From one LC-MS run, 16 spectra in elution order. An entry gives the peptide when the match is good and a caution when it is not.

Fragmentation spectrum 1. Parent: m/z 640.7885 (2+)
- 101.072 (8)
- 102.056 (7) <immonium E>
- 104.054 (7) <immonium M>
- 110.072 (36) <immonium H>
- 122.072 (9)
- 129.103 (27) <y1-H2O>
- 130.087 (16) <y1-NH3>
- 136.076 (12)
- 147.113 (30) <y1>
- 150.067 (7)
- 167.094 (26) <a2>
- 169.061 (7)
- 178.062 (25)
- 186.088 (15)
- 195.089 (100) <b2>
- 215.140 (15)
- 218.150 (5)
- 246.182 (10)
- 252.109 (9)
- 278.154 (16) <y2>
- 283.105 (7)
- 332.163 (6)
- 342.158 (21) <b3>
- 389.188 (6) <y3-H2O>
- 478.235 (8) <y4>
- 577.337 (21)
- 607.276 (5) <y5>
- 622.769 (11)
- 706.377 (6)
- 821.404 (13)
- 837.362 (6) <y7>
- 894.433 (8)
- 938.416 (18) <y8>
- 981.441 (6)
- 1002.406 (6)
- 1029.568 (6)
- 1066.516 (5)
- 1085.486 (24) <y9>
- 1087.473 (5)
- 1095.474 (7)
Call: GHFTTEEAEMK with an M+1 precursor, probability 99%
PTMs: none; Chemical formula: C54H82N14O20S

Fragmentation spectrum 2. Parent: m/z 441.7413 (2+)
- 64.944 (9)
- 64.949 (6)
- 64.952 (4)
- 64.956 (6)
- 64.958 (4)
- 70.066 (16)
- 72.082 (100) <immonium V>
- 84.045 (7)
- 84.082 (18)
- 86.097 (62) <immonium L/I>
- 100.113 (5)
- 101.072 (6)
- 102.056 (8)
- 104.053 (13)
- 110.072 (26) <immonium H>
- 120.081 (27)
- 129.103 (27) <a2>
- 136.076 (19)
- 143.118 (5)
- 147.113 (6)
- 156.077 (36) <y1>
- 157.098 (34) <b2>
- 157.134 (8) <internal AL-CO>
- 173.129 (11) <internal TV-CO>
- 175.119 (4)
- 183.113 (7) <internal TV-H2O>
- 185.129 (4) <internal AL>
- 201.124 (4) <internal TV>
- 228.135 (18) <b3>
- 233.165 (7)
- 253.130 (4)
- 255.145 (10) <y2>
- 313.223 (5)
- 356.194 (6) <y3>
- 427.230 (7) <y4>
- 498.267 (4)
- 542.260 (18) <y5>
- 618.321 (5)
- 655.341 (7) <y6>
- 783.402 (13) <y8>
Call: VGALDATVH, probability 99%
PTMs: none; Chemical formula: C38H63N11O13; Protein's organism: Nematostella vectensis; Peptide ends: one end was not made by the enzyme

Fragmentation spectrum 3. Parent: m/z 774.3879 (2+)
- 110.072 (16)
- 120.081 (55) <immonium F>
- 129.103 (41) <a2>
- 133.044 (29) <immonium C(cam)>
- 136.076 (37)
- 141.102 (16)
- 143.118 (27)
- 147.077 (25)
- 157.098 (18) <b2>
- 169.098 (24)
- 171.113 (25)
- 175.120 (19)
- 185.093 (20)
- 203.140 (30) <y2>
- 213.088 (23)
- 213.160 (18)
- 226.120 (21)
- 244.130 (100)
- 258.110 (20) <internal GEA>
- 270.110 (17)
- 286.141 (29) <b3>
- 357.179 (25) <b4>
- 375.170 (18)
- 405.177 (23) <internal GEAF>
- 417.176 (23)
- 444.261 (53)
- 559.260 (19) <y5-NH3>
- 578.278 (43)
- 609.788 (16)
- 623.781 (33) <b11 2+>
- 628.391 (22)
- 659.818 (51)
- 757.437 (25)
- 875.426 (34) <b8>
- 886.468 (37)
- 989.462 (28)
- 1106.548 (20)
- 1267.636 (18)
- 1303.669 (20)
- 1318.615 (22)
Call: VGEAFKNEPNC[+57.0215]VIA, probability 80%; else other, probability 20%

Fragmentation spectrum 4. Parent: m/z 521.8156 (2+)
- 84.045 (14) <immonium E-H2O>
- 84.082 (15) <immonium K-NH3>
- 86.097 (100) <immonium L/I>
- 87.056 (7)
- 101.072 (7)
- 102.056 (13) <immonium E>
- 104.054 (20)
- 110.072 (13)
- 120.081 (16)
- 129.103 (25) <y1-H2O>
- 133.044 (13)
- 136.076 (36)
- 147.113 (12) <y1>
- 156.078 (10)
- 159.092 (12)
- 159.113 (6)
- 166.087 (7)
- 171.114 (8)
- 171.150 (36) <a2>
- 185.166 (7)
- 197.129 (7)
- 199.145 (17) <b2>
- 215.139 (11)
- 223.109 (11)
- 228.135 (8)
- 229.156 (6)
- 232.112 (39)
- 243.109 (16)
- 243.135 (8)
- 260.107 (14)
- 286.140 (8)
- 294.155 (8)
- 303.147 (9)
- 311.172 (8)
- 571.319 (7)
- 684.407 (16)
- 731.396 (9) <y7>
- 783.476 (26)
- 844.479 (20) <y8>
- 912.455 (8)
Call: VVLEDVGIAK, probability 60%; else other, probability 40%

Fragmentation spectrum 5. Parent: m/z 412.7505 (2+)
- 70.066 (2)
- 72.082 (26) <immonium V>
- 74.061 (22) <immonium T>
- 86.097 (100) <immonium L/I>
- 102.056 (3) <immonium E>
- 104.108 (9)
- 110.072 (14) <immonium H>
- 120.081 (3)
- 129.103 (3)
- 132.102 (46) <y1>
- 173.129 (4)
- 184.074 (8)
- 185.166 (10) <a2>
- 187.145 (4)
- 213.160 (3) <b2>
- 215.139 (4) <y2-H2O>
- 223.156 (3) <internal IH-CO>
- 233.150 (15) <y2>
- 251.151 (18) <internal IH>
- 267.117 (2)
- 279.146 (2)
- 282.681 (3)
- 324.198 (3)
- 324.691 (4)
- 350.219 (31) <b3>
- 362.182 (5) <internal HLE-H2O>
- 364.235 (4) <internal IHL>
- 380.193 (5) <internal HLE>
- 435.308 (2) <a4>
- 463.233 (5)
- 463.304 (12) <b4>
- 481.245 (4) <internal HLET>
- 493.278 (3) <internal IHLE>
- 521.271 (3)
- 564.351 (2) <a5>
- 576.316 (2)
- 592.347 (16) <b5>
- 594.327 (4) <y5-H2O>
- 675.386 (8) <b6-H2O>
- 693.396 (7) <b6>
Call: VIHLETL, probability 95%
PTMs: none; Chemical formula: C38H65N9O11; Peptide ends: one end was not made by the enzyme

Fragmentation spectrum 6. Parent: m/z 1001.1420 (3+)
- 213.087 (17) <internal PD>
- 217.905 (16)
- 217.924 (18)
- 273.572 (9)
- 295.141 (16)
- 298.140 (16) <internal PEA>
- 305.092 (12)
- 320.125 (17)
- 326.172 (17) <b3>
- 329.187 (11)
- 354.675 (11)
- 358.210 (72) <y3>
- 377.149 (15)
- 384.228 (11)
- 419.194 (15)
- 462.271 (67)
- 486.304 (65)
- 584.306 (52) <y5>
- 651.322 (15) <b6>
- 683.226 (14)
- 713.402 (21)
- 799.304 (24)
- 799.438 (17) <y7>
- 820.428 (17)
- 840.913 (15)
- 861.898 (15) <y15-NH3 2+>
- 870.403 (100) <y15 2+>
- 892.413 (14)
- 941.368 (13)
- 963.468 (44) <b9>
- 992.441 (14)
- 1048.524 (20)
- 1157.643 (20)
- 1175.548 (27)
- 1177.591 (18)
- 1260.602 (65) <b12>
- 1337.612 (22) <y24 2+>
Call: LPDPPMPSQPEAPPQEENMDSKPEPNK with an M+2 precursor, probability 90%
PTMs: none; Chemical formula: C128H199N33O46S2; Protein's organism: Nematostella vectensis

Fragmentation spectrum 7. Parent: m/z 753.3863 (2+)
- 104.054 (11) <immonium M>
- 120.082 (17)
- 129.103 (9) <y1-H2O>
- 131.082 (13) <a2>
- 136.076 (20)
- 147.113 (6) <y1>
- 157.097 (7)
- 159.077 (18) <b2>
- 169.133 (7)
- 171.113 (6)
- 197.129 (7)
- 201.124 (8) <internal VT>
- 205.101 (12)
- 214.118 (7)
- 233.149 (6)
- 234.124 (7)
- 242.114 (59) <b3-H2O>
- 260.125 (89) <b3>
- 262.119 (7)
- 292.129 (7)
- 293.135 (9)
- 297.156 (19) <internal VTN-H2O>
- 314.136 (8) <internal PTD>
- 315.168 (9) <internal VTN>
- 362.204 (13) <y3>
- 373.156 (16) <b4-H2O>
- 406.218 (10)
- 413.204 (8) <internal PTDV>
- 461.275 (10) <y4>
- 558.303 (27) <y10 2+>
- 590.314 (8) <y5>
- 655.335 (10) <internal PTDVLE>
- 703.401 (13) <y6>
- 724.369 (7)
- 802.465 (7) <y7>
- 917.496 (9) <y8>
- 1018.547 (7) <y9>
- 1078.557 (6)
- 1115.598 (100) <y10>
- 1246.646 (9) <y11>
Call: SATMPTDVLEVTNK, probability 99%
PTMs: none; Chemical formula: C63H108N16O24S; Protein's organism: Nematostella vectensis; Peptide ends: one end was not made by the enzyme

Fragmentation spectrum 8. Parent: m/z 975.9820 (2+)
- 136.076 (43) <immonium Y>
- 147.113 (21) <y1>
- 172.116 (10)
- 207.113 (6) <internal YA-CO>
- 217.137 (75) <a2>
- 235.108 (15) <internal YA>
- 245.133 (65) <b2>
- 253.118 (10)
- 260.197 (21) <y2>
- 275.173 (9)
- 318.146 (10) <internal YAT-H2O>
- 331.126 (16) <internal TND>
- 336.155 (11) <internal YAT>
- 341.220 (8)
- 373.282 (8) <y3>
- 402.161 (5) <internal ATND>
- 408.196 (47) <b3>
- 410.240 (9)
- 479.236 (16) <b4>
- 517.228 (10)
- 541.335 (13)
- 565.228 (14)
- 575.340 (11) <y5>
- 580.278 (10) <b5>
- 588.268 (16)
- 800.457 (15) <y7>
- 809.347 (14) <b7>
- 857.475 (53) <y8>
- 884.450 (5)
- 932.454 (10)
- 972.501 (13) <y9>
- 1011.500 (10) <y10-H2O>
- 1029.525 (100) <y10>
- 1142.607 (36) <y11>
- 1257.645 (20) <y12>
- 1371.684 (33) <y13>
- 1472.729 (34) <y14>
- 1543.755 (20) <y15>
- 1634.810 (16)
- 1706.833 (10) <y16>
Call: MIYATNDIGDGPQSDIIK, probability 99%
PTMs: none; Chemical formula: C84H135N21O30S; Protein's organism: Nematostella vectensis; Peptide ends: one end was not made by the enzyme

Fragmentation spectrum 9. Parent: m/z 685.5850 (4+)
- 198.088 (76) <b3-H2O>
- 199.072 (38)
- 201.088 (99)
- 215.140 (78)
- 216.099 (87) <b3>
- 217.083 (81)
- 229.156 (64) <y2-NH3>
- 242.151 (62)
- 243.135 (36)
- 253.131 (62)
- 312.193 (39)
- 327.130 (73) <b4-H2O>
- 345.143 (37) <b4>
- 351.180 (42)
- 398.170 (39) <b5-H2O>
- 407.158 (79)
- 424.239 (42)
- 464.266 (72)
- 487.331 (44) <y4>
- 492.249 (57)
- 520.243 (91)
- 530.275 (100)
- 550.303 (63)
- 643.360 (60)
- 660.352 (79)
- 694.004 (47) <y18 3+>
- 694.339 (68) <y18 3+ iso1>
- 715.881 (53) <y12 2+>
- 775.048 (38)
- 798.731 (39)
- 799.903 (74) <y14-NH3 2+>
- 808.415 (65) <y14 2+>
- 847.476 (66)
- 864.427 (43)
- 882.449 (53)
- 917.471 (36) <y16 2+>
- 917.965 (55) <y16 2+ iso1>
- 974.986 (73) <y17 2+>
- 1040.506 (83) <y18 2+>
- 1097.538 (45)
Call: AGSEAEIMDAFNAWDKEGRGDIQVK with an M+2 precursor, probability 90%
PTMs: none; Chemical formula: C117H181N33O41S; Protein's organism: Nematostella vectensis

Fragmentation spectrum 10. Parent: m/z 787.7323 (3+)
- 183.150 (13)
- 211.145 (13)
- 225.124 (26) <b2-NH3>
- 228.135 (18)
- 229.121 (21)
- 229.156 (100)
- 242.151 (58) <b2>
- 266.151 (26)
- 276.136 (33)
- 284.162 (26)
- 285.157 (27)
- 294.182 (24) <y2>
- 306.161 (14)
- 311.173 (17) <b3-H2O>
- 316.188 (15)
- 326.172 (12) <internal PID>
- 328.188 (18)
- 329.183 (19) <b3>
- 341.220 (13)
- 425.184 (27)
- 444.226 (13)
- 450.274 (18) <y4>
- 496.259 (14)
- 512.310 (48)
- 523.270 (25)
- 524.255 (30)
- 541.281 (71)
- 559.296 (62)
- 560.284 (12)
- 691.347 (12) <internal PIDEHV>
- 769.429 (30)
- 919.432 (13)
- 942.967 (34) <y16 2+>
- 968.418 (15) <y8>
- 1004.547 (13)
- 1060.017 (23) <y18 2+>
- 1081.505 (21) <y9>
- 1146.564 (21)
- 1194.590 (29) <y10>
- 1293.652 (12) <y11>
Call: IQSFPIDEHVIIEC[+57.0215]NDGVFK with an M+1 precursor, probability 90%
PTMs: carbamidomethylation on C14; Chemical formula: C106H162N26O33S; Protein's organism: Nematostella vectensis

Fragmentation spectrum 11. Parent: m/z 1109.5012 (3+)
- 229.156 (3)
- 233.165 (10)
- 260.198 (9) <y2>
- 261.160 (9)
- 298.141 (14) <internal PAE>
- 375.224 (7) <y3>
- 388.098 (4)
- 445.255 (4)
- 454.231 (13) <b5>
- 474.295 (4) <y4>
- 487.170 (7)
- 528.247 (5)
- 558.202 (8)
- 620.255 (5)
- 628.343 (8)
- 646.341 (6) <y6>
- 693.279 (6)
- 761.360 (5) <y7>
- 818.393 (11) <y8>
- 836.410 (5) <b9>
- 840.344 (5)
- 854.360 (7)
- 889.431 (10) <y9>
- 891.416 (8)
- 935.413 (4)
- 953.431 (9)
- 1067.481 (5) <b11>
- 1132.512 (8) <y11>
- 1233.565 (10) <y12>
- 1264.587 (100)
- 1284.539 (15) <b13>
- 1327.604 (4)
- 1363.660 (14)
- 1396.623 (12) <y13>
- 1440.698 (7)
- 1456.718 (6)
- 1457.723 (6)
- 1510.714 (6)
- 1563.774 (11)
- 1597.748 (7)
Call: GPGLEPEGVC[+57.0215]AGC[+57.0215]PAEFTVYTNEAGDGDVDIK with an M+2 precursor, probability 90%
PTMs: carbamidomethylation on C10 and carbamidomethylation on C13; Chemical formula: C141H214N36O53S2; Protein's organism: Nematostella vectensis

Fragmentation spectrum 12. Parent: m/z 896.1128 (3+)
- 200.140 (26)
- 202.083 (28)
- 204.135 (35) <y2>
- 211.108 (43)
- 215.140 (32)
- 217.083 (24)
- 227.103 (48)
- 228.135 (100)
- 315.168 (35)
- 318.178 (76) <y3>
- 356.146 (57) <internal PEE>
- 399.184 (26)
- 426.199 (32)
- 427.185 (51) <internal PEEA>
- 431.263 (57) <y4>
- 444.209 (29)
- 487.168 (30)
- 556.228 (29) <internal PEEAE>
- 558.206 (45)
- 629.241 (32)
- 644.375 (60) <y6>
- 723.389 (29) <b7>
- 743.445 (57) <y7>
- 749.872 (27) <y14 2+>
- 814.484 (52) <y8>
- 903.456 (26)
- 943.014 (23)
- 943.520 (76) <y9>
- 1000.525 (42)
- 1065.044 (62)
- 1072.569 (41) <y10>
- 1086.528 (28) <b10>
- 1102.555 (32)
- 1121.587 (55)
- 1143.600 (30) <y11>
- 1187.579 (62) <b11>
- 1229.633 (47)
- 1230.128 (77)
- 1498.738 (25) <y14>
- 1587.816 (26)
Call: SKGFGFVSFETPEEAEEAVNVLNGK with an M+1 precursor, probability 99%
PTMs: none; Chemical formula: C120H181N29O41; Protein's organism: Nematostella vectensis

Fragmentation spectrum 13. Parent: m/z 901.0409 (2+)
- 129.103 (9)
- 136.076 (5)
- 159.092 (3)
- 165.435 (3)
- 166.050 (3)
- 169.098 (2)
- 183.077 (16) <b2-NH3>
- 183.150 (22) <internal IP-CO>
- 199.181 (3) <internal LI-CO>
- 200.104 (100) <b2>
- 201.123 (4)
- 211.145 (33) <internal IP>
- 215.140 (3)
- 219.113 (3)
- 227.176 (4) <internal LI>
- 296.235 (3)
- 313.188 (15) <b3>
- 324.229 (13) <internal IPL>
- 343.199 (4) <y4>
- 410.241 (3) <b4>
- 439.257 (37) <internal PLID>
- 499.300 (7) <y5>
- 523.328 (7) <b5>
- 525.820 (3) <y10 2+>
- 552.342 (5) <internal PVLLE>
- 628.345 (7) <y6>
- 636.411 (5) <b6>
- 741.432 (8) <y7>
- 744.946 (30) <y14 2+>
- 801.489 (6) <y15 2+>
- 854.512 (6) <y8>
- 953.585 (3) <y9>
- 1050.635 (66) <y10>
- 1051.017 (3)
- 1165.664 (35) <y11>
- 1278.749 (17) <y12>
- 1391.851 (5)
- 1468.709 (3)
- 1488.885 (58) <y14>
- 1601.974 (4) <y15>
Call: AQIPLIDPVLLERPGGL, probability 99%
PTMs: none; Chemical formula: C83H141N21O23; Protein's organism: Nematostella vectensis; Peptide ends: one end was not made by the enzyme

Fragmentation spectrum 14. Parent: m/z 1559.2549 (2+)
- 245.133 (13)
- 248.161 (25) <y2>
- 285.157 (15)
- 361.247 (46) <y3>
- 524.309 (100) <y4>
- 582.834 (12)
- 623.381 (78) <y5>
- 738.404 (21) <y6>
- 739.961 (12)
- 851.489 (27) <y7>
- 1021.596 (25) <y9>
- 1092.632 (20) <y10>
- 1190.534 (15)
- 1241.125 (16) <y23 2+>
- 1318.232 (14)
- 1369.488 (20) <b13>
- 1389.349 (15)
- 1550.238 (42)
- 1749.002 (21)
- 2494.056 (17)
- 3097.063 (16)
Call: MNAGFDNEC[+57.0215]GSADIKDAVEAGILDVYLTK with an M+1 precursor, probability 90%
PTMs: carbamidomethylation on C9; Chemical formula: C133H210N34O48S2; Protein's organism: Nematostella vectensis

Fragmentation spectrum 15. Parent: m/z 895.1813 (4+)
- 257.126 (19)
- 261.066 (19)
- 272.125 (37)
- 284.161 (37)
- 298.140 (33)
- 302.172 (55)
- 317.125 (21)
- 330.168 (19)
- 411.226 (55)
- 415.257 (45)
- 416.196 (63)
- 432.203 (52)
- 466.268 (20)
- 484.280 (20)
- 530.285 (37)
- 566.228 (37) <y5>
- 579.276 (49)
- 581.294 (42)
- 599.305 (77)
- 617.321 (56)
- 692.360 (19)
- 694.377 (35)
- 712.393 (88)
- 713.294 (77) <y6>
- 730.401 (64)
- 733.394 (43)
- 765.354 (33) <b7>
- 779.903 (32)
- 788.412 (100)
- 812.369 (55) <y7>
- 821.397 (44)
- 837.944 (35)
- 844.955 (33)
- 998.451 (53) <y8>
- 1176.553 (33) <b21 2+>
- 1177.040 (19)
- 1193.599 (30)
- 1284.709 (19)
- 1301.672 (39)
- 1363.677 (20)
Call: YSDDKVGVSLDETVKEQDLDDLLWVFGC[+57.0215]DSK with an M+2 precursor, probability 60%; else other, probability 40%

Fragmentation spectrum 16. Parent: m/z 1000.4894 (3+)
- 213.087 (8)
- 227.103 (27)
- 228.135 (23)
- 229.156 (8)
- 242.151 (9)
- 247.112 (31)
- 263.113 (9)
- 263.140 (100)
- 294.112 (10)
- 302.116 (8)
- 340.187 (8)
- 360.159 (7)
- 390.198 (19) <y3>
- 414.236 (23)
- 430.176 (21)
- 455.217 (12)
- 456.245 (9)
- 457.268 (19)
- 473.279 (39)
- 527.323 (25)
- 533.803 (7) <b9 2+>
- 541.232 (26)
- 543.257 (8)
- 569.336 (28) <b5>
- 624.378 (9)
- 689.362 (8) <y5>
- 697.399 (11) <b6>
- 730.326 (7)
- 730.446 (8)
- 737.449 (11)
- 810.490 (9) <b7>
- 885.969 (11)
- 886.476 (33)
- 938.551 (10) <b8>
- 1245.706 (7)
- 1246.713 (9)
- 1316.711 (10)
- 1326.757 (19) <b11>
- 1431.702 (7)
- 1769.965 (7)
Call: LRDALQLQQFIQDAEDM[+15.9949]YDWLNEK with an M+1 precursor, probability 90%
PTMs: oxidation on M17; Chemical formula: C132H200N34O44S; Protein's organism: Nematostella vectensis

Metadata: The material is from Nematostella vectensis. Sample conditions: material: whole polyps (3 females pooled); strain: North Carolina population; treatment: control (20 °C, normal conditions). Enzyme used for proteolysis: trypsin. Which instrument and fragmentation? Q Exactive and HCD.